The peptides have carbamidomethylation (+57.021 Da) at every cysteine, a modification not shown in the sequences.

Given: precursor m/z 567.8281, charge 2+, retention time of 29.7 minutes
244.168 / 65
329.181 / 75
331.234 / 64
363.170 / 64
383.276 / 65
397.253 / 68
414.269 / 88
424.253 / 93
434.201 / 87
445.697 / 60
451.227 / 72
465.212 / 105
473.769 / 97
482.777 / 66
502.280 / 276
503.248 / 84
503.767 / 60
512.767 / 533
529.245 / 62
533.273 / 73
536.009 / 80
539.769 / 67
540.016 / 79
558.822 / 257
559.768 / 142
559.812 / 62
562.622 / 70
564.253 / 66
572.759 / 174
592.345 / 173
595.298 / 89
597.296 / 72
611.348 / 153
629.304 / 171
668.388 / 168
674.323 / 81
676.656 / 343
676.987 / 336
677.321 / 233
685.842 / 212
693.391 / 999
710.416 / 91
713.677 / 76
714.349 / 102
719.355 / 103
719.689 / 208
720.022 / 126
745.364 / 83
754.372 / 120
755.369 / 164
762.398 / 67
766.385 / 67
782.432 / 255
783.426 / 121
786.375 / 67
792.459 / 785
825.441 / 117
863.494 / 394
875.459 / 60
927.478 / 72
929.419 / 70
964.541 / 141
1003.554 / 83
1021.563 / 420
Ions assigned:
a3	244.17
GTAV internal	329.18
y3	331.23
b5-H2O	424.25
TNFA internal	434.20
y9-H2O^2	473.77
y9^2	482.78
y10-H2O^2	502.28
precursor-H2O^2	558.82
y5	592.35
y6	693.39
y7	792.46
y8	863.49
b9	875.46
y9	964.54
y10-H2O	1003.55
y10	1021.56
Top hit: IGTAVTNFAIK
P(correct): 85%
Other contenders: IGTAVTNFALK (confidence 15%)
Modified residues: none
Elemental formula: C52H87N13O15
Monoisotopic mass: 1133.6445 Da
Error: -2.5 ppm
Share of listed intensity explained: 41%
Cleavages seen: 8 of 10

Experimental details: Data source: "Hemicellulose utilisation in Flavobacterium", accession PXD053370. The biological material was derived from Flavobacterium sp. F52. Recorded for this sample: strain: DSM2064 (UW101); material: whole cells; medium: minimal A medium with xyloglucan. Proteins were digested with trypsin. The data come from Orbitrap Fusion.